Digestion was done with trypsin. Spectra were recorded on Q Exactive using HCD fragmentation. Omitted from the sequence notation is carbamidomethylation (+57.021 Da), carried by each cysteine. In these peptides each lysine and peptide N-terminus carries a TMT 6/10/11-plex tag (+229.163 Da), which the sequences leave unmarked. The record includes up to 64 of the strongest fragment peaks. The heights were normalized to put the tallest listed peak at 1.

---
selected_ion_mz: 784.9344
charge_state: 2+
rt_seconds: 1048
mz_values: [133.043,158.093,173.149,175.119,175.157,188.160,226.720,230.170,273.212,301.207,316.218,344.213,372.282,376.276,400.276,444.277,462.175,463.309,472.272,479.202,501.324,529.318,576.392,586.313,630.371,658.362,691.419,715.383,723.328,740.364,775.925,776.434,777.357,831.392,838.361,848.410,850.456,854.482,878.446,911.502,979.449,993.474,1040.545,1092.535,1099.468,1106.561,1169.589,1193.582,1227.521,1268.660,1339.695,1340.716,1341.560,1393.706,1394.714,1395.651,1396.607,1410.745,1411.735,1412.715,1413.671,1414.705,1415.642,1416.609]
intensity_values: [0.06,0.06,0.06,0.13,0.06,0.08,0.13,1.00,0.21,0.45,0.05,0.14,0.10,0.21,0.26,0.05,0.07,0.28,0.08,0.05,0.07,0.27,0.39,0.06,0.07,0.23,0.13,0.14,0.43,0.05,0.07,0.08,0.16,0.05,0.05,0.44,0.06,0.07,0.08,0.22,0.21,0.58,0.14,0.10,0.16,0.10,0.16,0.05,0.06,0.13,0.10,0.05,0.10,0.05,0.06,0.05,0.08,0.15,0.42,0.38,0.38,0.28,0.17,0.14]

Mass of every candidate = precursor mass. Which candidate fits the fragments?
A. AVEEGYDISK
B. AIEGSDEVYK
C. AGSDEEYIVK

A
Matching the b and y ions to the spectrum gives 18 for A, 4 for B and 4 for C.

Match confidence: 90%
Annotated peaks:
- 230.170: intact tag
- 273.212: a1
- 301.207: b1
- 372.282: a2
- 376.276: y1
- 400.276: b2
- 463.309: y2
- 501.324: a3
- 529.318: b3
- 576.392: y3
- 630.371: a4
- 658.362: b4
- 691.419: y4
- 715.383: b5
- 775.925: prec-H2O++
- 776.434: prec-H2O++ isotope
- 850.456: a6
- 854.482: y5
- 878.446: b6
- 911.502: y6
- 993.474: b7
- 1040.545: y7
- 1106.561: b8
- 1169.589: y8
- 1193.582: b9
- 1268.660: y9
Probable second peptide in the scan: NQGGFDMICSGR (2+, m/z 785.87): y1 175.119, b2 472.272, y4 479.202, b4 586.313, y6 723.328, y7 838.361, b6 848.410, b7 979.449, b8 1092.535, y10 1099.468, y11 1227.521, b11 1396.607